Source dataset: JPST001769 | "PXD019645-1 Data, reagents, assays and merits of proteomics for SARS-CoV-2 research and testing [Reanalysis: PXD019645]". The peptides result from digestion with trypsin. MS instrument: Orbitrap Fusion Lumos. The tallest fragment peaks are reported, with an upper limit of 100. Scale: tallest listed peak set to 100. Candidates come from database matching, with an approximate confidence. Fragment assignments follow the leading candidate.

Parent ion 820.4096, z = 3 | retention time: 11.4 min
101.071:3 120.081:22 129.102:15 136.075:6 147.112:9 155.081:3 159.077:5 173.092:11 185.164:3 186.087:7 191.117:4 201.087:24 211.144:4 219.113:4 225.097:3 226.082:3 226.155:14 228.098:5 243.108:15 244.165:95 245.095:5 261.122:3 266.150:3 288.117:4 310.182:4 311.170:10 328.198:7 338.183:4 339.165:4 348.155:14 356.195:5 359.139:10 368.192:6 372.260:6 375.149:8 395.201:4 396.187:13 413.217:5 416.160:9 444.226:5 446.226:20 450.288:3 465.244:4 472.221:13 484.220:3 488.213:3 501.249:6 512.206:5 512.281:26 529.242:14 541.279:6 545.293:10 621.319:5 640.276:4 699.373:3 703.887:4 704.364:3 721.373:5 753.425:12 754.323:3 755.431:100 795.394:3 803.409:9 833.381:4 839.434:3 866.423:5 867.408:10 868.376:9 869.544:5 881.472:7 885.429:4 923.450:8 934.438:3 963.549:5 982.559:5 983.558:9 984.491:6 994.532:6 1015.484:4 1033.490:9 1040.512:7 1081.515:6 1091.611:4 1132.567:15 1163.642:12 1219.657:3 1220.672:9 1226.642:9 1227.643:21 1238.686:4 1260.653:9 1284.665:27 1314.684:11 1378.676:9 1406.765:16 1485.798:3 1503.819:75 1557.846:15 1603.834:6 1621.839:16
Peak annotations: 101.071 (imm Q) | 120.081 (imm F) | 129.102 (y1-H2O) | 136.075 (imm Y) | 147.112 (y1) | 173.092 (a2) | 201.087 (b2) | 226.155 (y2-H2O) | 244.165 (y2) | 266.150 (int(PPA)) | 288.117 (int(SAE)) | 348.155 (b3) | 372.260 (y3) | 375.149 (int(SSAE)) | 413.217 (int(PPAF)) | 444.226 (int(PAFQ)) | 488.213 (b5-H2O) | 541.279 (int(PPAFQ)) | 703.887 (y12^2) | 963.549 (y8) | 1091.611 (y9) | 1220.672 (y10-H2O) | 1238.686 (y10) | 1406.765 (y12) | 1485.798 (y13-H2O) | 1503.819 (y13)
Rank 1: AEFASSAEYPPAFQYETVVKPK
Chance of being right: 0.90
PTMs: none | Molecular formula: C115H167N25O35 | Intensity explained: 36% | Backbone bonds with an ion: 10 of 21 | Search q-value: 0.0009 | Neutral mass: 2458.207 Da